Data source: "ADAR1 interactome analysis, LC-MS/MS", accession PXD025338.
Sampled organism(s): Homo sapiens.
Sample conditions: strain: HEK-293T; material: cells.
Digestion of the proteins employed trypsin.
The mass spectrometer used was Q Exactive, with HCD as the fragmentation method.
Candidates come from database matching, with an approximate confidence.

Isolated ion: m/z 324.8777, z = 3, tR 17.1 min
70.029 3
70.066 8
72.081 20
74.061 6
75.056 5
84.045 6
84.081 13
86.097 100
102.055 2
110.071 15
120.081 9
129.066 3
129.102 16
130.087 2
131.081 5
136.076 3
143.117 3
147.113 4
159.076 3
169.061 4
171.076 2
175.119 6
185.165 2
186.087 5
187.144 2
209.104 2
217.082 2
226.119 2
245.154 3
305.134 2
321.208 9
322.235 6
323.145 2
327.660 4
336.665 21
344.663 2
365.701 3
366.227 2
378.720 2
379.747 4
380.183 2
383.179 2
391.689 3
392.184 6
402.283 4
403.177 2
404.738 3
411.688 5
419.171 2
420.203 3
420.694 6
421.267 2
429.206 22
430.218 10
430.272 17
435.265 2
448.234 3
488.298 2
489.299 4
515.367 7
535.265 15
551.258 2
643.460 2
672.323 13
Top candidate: LTDKIVRK
Match confidence: 0.99
PTMs: none; Molecular formula: C43H81N13O12; Theoretical neutral mass: 971.6128 Da; Precursor error: -1.5 ppm; Share of listed intensity explained: 45%; Cleavages seen: 6 of 7; From protein: Dimethyladenosine transferase 1, mitochondrial (TFB1M, Q8WVM0); Position in protein: 43-50; Taxon: Homo sapiens
Fragment ions: 72.081 -> V immonium | 74.061 -> y1++ | 84.081 -> K-NH3 immonium | 86.097 -> L/I immonium | 129.102 -> y1-H2O+ | 130.087 -> y1-NH3+ | 147.113 -> y1+ | 187.144 -> a2+ | 322.235 -> y5++ | 379.747 -> y6++ | 402.283 -> y3+ | 421.267 -> y7-H2O++ | 430.272 -> y7++ | 515.367 -> y4+ | 643.460 -> y5+